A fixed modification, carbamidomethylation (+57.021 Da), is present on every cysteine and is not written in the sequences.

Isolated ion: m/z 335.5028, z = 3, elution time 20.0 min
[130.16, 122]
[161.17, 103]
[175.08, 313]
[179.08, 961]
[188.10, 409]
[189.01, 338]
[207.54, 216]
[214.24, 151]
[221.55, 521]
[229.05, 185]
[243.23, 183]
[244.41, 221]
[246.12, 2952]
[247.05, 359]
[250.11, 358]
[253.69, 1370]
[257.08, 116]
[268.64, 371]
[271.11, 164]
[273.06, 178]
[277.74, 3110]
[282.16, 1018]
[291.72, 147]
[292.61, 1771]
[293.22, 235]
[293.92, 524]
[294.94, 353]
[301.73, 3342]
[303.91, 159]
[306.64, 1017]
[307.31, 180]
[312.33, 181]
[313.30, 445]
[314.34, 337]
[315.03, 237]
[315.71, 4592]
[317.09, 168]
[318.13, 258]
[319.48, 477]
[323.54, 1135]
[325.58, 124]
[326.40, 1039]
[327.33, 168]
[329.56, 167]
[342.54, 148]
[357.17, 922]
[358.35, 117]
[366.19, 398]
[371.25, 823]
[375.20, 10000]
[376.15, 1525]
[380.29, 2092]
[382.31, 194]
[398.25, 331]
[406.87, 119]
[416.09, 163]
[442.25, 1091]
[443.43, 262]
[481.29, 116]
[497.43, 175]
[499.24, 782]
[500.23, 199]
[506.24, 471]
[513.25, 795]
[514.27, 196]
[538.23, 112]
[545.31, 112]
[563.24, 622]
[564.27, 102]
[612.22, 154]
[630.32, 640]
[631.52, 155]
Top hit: GRVEGMEAR
Posterior probability: 99%
Modifications: none | Molecular formula: C39H69N15O14S | Theoretical neutral mass: 1003.4869 Da | Share of listed intensity explained: 60% | Cleavages seen: 6 of 8 | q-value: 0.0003 | Protein match: Elongation factor G (fusA, A0A7V9ZAA2) | Position in protein: 627-635 | Organism: Thermaerobacillus caldiproteolyticus | Observed mass: 1003.487 Da
Identified fragments:
175.08 y1
188.10 y3^2+
246.12 y2
250.11 b5^2+
253.69 y4^2+
282.16 y5^2+
306.64 b6-H2O^2+
313.30 b3
315.71 b6^2+
357.17 y3-H2O
358.35 y3-H2O M+1
371.25 b7-H2O^2+
375.20 y3
376.15 y3 M+1
380.29 b7^2+
442.25 b4
443.43 b4 M+1
499.24 b5
500.23 b5 M+1
506.24 y4
563.24 y5
564.27 y5 M+1
630.32 b6
631.52 b6 M+1

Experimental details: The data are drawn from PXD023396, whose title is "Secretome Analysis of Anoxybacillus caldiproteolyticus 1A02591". Derived from Thermaerobacillus caldiproteolyticus. Secreted proteases of a thermophilic deep-sea hydrothermal vent bacterium were surveyed to understand its role in organic nitrogen degradation. The strain was grown in casein medium and the culture supernatant proteome was analysed in a single run. Culture supernatant after 12 h at 55°C in casein medium; proteins precipitated with TCA/acetone, denatured in guanidine-HCl, reduced, alkylated, trypsin digested, ZipTip C18 desalted; LC-MS/MS on LTQ Orbitrap Elite. The protease used was trypsin. Fragment spectra were generated by CID and measured on LTQ Orbitrap Elite. Fragment masses are of low resolution, good to about 0.5 m/z.